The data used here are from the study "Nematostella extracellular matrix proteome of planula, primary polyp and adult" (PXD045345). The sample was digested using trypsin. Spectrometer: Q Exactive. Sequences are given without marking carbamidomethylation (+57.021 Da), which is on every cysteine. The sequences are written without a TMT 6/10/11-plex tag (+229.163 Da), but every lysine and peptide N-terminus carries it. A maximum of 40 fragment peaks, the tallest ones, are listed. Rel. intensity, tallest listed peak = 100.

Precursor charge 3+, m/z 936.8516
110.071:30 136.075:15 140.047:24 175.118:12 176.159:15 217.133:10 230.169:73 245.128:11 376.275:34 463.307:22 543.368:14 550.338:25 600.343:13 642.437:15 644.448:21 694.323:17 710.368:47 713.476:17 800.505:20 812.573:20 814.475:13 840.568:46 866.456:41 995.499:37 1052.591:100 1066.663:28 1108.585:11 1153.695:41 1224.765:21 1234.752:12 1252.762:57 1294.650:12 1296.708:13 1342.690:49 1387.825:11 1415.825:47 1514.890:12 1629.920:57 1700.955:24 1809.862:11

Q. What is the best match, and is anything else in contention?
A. GKPVPESVYVDAIEGVCSSK (confident, 99%)

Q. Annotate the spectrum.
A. 136.08 (immonium Y), 230.17 (intact tag), 376.28 (y1), 463.31 (y2), 550.34 (y3), 644.45 (b2), 710.37 (y4), 812.57 (a4), 840.57 (b4), 866.46 (y6), 995.50 (y7), 1066.66 (b6), 1108.59 (y8), 1153.70 (b7), 1224.77 (a8), 1234.75 (b8-H2O), 1252.76 (b8), 1294.65 (y10), 1387.83 (a9), 1415.83 (b9), 1514.89 (b10), 1629.92 (b11), 1700.96 (b12)